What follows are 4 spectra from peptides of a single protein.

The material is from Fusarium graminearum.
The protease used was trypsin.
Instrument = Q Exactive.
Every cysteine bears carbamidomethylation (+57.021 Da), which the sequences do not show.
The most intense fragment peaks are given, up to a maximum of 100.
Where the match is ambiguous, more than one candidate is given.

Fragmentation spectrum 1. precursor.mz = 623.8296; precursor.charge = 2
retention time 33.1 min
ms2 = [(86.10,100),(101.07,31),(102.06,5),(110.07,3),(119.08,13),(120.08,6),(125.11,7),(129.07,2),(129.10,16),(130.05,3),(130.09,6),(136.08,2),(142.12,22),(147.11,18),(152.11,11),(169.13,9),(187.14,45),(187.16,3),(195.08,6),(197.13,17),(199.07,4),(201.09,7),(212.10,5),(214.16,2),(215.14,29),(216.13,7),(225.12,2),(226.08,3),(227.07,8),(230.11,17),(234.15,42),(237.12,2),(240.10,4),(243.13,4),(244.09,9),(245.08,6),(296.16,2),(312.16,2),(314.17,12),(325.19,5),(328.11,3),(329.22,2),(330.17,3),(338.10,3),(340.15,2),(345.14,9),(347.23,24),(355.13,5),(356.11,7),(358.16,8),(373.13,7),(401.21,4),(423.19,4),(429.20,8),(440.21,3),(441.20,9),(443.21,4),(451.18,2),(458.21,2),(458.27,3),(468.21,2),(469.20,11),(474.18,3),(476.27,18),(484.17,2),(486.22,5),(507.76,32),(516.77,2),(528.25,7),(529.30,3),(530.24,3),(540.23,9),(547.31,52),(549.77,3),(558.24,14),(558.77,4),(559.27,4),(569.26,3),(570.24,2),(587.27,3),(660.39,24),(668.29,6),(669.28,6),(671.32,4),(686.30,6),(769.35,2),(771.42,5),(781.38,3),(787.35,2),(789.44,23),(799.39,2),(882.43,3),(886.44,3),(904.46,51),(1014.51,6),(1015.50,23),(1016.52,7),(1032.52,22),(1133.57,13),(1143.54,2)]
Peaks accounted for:
- y1 +K, 147.11
- y2 +S, 234.15
- y3 +I, 347.23
- y4 +E, 476.27
- y5 +A, 547.31
- y6 +I, 660.39
- y7 +E, 789.44
- y8 +D, 904.46
- y9 +Q, 1032.52
- y9^2, 516.77
- y10 +T, 1133.57
- b2 +LT, 215.14
- b5 +QDE, 587.27
- y1-H2O, 129.10
- y1-NH3, 130.09
- y2-H2O, 216.13
- y3-H2O, 329.22
- y5-H2O, 529.30
- y9-H2O, 1014.51
- y9-NH3, 1015.50
- y9-H2O^2, 507.76
- y10-NH3^2, 558.77
- b2-H2O, 197.13
- b3-H2O, 325.19
- b4-H2O, 440.21
- b4-NH3, 441.20
- b5-H2O, 569.26
- b5-NH3, 570.24
- a2, 187.14
- internal AE, 201.09
- internal TQ-H2O, 212.10
- internal EI-H2O, 225.12
- internal DE-H2O, 227.07
- internal TQ, 230.11
- internal EI, 243.13
- internal QD, 244.09
- internal DE, 245.08
- internal EIA-H2O, 296.16
- internal EIS-H2O, 312.16
- internal EIA, 314.17
- internal EIS, 330.17
- internal DEI-H2O, 340.15
- internal TQD, 345.14
- internal QDE-H2O, 355.13
- internal DEI, 358.16
- internal QDE, 373.13
- internal AEIS, 401.21
- internal DEIA, 429.20
- internal EIAE, 443.21
- internal TQDE, 474.18
- internal QDEI, 486.22
- L/I immonium, 86.10
- Q immonium, 101.07
- E immonium, 102.06
Hits:
1. LTQDEIAEISK 99%

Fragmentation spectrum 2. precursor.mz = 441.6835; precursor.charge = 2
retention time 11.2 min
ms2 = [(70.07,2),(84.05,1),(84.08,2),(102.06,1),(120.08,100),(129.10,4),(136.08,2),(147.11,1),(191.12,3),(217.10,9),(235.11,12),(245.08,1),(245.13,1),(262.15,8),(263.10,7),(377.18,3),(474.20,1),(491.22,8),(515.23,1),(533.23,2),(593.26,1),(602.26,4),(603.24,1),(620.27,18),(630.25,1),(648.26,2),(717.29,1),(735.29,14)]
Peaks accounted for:
- y2 +RS, 262.15
- y3 +D, 377.18
- y4 +N, 491.22
- y5 +E, 620.27
- y6 +D, 735.29
- b2 +FD, 263.10
- y2-NH3, 245.13
- y4-NH3, 474.20
- y5-H2O, 602.26
- y5-NH3, 603.24
- y6-H2O, 717.29
- a2, 235.11
- internal DE, 245.08
- internal ENDR, 515.23
- E-H2O immonium, 84.05
- E immonium, 102.06
- F immonium, 120.08
Hits:
1. FDENDRS 99%

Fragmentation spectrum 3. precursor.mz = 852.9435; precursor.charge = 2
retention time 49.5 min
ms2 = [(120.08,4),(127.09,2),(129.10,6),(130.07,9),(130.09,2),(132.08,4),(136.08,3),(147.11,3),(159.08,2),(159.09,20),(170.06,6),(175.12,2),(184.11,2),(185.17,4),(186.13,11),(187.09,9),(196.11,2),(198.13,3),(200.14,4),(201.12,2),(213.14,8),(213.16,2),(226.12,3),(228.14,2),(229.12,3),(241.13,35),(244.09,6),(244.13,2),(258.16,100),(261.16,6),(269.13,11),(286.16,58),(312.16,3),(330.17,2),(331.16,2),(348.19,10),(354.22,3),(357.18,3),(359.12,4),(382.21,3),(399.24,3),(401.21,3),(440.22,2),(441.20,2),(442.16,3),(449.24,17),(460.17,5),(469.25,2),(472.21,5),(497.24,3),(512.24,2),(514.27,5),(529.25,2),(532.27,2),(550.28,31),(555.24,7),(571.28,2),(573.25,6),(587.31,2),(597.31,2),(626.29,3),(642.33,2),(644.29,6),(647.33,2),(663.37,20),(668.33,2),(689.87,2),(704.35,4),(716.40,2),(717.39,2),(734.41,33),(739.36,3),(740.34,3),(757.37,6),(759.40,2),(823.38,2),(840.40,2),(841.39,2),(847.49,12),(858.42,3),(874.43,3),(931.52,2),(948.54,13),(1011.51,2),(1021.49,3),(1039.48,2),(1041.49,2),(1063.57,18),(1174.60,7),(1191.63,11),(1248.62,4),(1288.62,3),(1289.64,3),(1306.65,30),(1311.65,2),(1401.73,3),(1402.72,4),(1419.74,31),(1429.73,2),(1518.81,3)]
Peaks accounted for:
- y1 +K, 147.11
- y2 +N, 261.16
- y3 +S, 348.19
- y4 +T, 449.24
- y5 +T, 550.28
- y6 +L, 663.37
- y7 +A, 734.41
- y8 +I, 847.49
- y9 +T, 948.54
- y10 +D, 1063.57
- y11 +Q, 1191.63
- y12 +D, 1306.65
- y13 +I, 1419.74
- y14 +V, 1518.81
- b2 +WV, 286.16
- b3 +I, 399.24
- b4 +D, 514.27
- b5 +Q, 642.33
- y1-H2O, 129.10
- y1-NH3, 130.09
- y2-NH3, 244.13
- y3-NH3, 331.16
- y7-H2O, 716.40
- y7-NH3, 717.39
- y9-NH3, 931.52
- y11-NH3, 1174.60
- y11-H2O^2, 587.31
- y12-NH3, 1289.64
- y13-H2O, 1401.73
- y13-NH3, 1402.72
- b7-H2O, 840.40
- a2, 258.16
- internal VI-CO, 185.17
- internal ID-CO, 201.12
- internal VI, 213.16
- internal ID, 229.12
- internal DQ, 244.09
- internal DTI, 330.17
- internal IDQ, 357.18
- internal DQD, 359.12
- internal DTIA, 401.21
- internal DQDT, 460.17
- internal IDQD, 472.21
- W immonium, 159.09
Hits:
1. WVIDQDTIALTTSNK 99%

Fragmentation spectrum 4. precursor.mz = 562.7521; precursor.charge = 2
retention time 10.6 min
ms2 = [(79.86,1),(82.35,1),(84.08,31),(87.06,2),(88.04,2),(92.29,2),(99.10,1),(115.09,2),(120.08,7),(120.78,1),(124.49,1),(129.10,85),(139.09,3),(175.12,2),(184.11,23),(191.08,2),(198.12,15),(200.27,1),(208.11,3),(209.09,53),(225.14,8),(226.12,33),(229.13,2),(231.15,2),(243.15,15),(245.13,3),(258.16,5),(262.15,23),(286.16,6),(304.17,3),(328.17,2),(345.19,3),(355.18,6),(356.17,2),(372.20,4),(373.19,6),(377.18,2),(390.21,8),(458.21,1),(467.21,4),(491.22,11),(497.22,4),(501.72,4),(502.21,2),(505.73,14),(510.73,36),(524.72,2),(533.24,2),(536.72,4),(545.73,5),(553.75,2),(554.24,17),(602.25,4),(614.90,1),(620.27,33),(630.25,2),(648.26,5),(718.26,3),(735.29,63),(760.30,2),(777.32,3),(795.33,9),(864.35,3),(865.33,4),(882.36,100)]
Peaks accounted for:
- y2 +RS, 262.15
- y3 +D, 377.18
- y4 +N, 491.22
- y5 +E, 620.27
- y6 +D, 735.29
- y7 +F, 882.36
- y8^2 +K, 505.73
- b2 +NK, 243.15
- b3 +F, 390.21
- y1-H2O, 88.04
- y2-NH3, 245.13
- y5-H2O, 602.25
- y6-NH3, 718.26
- y7-H2O, 864.35
- y7-NH3, 865.33
- y8-NH3^2, 497.22
- b2-H2O, 225.14
- b2-NH3, 226.12
- b3-H2O, 372.20
- b3-NH3, 373.19
- b8-NH3^2, 501.72
- a1, 87.06
- p-H2O^2, 553.75
- p-NH3^2, 554.24
- K-NH3 immonium, 84.08
- F immonium, 120.08
Hits:
1. NKFDENDRS 99%

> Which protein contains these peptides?
NADP-dependent oxidoreductase domain-containing protein (FUG_LOCUS356229, A0A4E9E2L3, Gibberella zeae).

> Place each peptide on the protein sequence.
WVIDQDTIALTTSNK (241-255), LTQDEIAEISK (271-281), NKFDENDRS (294-302), FDENDRS (296-302).

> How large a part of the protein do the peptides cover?
Of the 302 residues in the protein, the peptides cover 35, or 12%.